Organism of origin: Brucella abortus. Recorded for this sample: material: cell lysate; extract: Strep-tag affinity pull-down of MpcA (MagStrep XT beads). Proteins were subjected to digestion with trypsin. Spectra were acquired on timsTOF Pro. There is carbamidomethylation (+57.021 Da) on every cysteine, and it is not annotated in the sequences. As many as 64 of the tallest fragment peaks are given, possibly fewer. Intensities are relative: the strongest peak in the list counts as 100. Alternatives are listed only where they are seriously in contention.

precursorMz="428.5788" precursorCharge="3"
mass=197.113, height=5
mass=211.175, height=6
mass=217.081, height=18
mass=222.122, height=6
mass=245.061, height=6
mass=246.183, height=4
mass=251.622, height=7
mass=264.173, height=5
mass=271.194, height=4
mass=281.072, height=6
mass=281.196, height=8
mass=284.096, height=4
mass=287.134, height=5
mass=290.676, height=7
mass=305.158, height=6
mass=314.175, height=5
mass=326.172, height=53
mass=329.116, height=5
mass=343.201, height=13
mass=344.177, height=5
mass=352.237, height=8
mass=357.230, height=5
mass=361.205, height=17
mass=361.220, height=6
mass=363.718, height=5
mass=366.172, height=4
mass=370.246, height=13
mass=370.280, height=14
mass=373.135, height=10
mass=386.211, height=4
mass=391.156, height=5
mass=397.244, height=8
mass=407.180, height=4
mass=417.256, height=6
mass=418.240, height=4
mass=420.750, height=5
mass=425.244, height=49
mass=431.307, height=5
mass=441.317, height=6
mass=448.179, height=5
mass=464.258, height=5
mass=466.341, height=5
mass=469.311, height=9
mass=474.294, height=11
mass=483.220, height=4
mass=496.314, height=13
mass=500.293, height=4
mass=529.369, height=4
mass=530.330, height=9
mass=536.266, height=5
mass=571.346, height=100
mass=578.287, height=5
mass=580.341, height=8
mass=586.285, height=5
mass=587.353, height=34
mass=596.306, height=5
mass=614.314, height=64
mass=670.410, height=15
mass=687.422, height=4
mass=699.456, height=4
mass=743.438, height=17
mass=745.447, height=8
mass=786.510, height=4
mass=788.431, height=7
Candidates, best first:
1. DEAGKLVPLDVK, 0.99
Mods: none | Monoisotopic mass: 1282.7133 Da | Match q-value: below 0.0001 | Organism: Brucella abortus | Order taken from the database: D1-G4, K5-L6, V11-K12
Matched peaks:
* 217.081 = a2
* 246.183 = y2
* 326.172 = internal-PLD
* 343.201 = y3-H2O
* 344.177 = y3-NH3
* 361.205 = y3
* 370.246 = internal-AGKL
* 373.135 = b4
* 474.294 = y4
* 483.220 = b5-H2O
* 571.346 = y5
* 596.306 = b6-H2O
* 614.314 = b6
* 670.410 = y6